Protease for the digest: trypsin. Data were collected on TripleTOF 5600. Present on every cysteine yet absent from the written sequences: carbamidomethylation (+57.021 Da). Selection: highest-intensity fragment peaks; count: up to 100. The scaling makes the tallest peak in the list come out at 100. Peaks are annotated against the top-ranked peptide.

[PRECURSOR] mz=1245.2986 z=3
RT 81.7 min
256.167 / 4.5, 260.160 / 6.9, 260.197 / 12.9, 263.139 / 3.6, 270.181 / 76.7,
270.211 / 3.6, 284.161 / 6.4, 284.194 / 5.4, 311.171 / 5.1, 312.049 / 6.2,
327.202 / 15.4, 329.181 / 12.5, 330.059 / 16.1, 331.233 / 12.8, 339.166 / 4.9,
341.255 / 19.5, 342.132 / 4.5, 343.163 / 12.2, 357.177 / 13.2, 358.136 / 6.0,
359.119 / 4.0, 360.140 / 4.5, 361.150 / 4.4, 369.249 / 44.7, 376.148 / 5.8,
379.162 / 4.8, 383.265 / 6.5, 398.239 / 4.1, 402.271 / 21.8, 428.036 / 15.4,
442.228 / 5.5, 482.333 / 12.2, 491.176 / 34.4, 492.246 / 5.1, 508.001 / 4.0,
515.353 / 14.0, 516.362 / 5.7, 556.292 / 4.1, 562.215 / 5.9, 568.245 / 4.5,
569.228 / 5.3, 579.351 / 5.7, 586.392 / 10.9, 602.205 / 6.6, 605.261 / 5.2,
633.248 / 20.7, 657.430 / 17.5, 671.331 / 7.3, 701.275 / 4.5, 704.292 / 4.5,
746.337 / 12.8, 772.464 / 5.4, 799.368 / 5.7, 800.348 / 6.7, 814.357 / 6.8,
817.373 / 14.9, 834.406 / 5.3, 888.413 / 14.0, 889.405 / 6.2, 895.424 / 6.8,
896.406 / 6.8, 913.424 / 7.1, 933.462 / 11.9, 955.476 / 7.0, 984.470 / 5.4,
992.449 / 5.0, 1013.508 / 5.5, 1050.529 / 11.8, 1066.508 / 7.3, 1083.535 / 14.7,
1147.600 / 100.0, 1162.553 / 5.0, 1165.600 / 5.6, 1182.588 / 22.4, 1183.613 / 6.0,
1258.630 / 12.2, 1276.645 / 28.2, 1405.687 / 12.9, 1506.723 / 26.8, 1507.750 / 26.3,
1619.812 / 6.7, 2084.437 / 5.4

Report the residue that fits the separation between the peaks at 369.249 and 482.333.
Delta = 113.084; match: leucine or isoleucine (L/I) (residue mass 113.084).

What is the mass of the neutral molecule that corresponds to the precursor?
Applying (m/z − 1.00728) × 3 yields 3732.874 Da.

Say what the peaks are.
260.197 y2, 331.233 y3, 402.271 y4, 515.353 y5, 586.392 y6, 657.430 y7, 772.464 y8, 1050.529 y10, 1147.600 y11, 1276.645 y12, 1405.687 y13, 1506.723 y14, 1619.812 y15, 270.181 b3, 369.249 b4, 482.333 b5, 955.476 b9, 1083.535 b10, 1182.588 b11, 1258.630 y12-H2O, 579.351 b6-H2O, 1066.508 b10-NH3, 341.255 a4, 256.167 int AAL, 263.139 int VY, 311.171 int SQL-H2O, 327.202 int QVV, 329.181 int SQL, 339.166 int NEI-H2O, 342.132 int EPD, 343.163 int DQV, 357.177 int NEI, 358.136 int NDQ, 359.119 int DEN, 360.140 int TEE, 361.150 int YSQ-H2O, 376.148 int PDY, 379.162 int YSQ, 442.228 int DQVV, 491.176 int PDYD, 492.246 int YSQL, 562.215 int PDYDA, 633.248 int PDYDAA

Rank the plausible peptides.
AVVVIDENDQVVYSQLVNEITEEPDYDAALAALK [99%]

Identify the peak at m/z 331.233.
m/z 331.233 is due to y3, that is, the last 3 residues (ALK), charge 1+.

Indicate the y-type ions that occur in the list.
y2, y3, y4, y5, y6, y7, y8, y10, y11, y12, y13, y14 and y15.